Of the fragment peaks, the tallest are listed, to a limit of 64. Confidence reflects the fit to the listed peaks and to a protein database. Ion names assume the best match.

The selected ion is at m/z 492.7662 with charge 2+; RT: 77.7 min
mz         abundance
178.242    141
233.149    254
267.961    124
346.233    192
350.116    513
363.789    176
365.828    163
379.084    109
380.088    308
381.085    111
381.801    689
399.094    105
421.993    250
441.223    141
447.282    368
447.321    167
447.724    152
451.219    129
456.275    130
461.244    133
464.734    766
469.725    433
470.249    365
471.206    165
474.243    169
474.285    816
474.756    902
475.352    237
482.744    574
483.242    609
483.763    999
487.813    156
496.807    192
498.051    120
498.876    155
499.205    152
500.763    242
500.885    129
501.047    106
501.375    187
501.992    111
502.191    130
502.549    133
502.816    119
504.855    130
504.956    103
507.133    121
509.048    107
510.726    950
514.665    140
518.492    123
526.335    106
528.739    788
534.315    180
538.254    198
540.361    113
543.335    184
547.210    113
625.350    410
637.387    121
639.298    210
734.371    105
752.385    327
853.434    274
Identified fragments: y_2 233.149 | y_3 346.233 | y_4 447.282 | b_4 451.219 | parent-H2O++ 483.763 | y_5 534.315 | b_5 538.254 | b_6 639.298 | b_7-H2O 734.371 | b_7 752.385 | b_8 853.434
Rank 1: YSLSSTLTL
Est. probability: 98%
Modifications: none
Molecular formula: C44H73N9O16
Mass error: +0.3 ppm
Share of listed intensity explained: 19%
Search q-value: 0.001

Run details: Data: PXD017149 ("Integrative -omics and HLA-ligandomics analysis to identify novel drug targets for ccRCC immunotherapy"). The biological source of the sample is Homo sapiens. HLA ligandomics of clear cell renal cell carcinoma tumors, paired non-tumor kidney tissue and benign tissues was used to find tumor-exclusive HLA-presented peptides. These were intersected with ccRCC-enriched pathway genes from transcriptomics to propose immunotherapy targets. Experimental condition: material: kidney tumor tissue; clinical group: clear cell renal cell carcinoma. Undigested sample; no protease applied. The spectra come from LTQ Orbitrap, and fragmentation was by CID.